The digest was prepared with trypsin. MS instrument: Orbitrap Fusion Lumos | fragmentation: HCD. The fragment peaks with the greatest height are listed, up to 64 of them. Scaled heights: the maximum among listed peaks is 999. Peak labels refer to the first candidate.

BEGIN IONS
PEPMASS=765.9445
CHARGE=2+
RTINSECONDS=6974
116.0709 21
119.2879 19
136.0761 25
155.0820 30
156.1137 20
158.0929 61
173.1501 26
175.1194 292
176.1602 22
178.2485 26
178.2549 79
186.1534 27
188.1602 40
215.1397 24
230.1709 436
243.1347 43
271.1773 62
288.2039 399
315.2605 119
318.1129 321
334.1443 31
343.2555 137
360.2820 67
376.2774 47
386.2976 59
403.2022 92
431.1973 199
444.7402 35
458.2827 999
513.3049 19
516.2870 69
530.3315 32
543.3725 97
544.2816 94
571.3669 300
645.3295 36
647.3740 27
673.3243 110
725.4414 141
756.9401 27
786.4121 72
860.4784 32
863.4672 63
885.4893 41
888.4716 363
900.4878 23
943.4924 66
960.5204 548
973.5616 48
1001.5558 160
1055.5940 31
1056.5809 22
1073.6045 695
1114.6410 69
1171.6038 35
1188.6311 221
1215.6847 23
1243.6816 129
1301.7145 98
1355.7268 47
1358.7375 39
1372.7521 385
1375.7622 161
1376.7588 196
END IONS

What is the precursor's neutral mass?
The value is 1529.874 Da, the product of (m/z − 1.00728) and 2.

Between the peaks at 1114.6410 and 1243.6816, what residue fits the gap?
gap=129.0406; residue=glutamate (E); residue mass=129.0426

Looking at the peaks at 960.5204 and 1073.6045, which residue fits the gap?
Measured gap 113.0841 versus residue mass 113.0841: a match to leucine or isoleucine (L/I).

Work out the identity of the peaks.
175.1194 (y1 +R) | 288.2039 (y2 +I) | 530.3315 (y4 +LE) | 863.4672 (y7 +GM[Dioxidation]I) | 960.5204 (y8 +P) | 1073.6045 (y9 +I) | 1188.6311 (y10 +D) | 343.2555 (b1 +[TMT6plex]-L) | 458.2827 (b2 +D) | 571.3669 (b3 +I) | 725.4414 (b5 +PG) | 888.4716 (b6 +M[Dioxidation]) | 1001.5558 (b7 +I) | 1114.6410 (b8 +L) | 1243.6816 (b9 +E) | 158.0929 (y1-NH3) | 271.1773 (y2-NH3) | 513.3049 (y4-NH3) | 943.4924 (y8-NH3) | 1055.5940 (y9-H2O) | 1056.5809 (y9-NH3) | 1171.6038 (y10-NH3) | 315.2605 (a1) | 543.3725 (a3) | 860.4784 (a6) | 973.5616 (a7) | 1215.6847 (a9) | 756.9401 (precursor-H2O++) | 155.0820 (int. PG) | 215.1397 (int. LE-CO) | 243.1347 (int. LE) | 318.1129 (int. PGM[Dioxidation]) | 334.1443 (int. GM[Dioxidation]I) | 431.1973 (int. IPGM[Dioxidation]) | 544.2816 (int. PGM[Dioxidation]IL) | 673.3243 (int. PGM[Dioxidation]ILE) | 230.1709 (cleaved tag)

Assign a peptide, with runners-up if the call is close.
[TMT6plex]-LDIPGM[Dioxidation]ILEIR (prob. 90%)

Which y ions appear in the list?
y1, y2, y4, y7, y8, y9 and y10.

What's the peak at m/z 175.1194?
m/z 175.1194 is labelled y1, which refers to the last residue (R), charge 1+.

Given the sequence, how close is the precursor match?
Calculated m/z: 765.9418; error: +3.6 ppm.

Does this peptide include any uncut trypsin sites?
Zero missed sites.